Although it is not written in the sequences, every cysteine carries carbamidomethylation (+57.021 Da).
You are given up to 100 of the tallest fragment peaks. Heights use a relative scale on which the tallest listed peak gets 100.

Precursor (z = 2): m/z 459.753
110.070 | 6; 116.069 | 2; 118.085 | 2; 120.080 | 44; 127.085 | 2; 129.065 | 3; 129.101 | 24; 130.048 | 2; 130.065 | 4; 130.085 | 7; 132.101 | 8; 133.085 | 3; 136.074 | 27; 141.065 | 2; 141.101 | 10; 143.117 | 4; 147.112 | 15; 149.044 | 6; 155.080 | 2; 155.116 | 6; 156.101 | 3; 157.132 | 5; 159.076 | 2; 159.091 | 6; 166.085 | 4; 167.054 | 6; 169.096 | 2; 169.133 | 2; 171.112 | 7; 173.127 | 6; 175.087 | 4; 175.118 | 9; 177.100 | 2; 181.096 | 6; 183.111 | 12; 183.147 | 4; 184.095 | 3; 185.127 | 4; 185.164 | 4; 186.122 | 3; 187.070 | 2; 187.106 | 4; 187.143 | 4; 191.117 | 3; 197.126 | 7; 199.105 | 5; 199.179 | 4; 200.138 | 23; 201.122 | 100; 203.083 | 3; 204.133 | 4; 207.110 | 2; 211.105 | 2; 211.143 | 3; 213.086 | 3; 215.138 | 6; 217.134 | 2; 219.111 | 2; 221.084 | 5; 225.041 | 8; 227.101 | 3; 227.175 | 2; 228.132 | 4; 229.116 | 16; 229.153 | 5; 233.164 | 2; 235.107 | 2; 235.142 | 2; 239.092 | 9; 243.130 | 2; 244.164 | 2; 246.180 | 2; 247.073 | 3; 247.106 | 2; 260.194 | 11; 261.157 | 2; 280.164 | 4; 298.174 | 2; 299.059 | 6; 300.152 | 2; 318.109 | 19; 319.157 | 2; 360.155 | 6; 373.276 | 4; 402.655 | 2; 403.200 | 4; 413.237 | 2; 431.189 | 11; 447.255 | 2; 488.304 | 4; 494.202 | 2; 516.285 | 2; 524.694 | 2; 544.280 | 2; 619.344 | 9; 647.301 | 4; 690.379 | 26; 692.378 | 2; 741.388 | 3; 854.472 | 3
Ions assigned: y1-H2O at 129.101; y1-NH3 at 130.085; y1 at 147.112; a2 at 201.122; b2-H2O at 211.105; b2 at 229.116; y2 at 260.194; b3 at 300.152; int(AMD) at 318.109; int(MDL) at 360.155; y3 at 373.276; a4 at 403.200; b4 at 431.189; y4 at 488.304; y5 at 619.344; y6 at 690.379
Peptide candidates:
* DLAMDLLK (confident, 99%)
PTMs: none | Chemical formula: C40H71N9O13S | Calculated monoisotopic mass: 917.4892 Da | Matched intensity: 40% | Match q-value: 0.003 | Order taken from the database: D1-L2

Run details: Enzyme used for proteolysis: trypsin. Fragment spectra were generated by HCD and measured on Orbitrap Exploris 480.